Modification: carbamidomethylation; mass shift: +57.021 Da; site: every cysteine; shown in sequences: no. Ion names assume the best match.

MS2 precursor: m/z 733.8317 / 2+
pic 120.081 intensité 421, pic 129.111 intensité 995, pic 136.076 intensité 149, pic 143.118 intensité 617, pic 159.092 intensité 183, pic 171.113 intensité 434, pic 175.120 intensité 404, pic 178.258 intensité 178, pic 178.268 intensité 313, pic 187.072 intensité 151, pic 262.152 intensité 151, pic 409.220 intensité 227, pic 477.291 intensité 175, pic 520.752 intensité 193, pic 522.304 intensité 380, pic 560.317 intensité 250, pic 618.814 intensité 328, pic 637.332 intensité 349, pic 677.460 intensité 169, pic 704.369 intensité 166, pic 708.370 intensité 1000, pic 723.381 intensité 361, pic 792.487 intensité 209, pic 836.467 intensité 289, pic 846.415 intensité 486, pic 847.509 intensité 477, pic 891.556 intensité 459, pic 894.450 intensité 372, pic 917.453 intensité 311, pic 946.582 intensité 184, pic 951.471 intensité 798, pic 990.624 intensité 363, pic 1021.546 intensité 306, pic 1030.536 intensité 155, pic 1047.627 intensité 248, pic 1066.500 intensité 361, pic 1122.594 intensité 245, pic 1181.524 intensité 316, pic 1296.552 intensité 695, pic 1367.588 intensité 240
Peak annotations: 175.120: y(1); 262.152: y(2); 409.220: y(3); 522.304: y(4); 637.332: y(5); 708.370: y(6); 894.450: y(7); 951.471: y(8); 1066.500: y(9); 1181.524: y(10); 1296.552: y(11); 1367.588: y(12); 171.113: b(2); 143.118: a(2); 187.072: int AD; 120.081: Imm-F; 159.092: Imm-W
Match: VADDDGWADLFSR
Confidence: 0.99
Could also be: none close
PTMs: none; Theoretical neutral mass: 1465.6474 Da; Mass error: +1.0 ppm; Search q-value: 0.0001; Organism: Rhizobium etli

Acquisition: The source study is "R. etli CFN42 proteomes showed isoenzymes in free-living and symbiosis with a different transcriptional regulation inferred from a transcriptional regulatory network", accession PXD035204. Biological source: Rhizobium etli CFN 42. Enzymatic digestion was performed using trypsin. Spectra were recorded on LTQ using HCD fragmentation.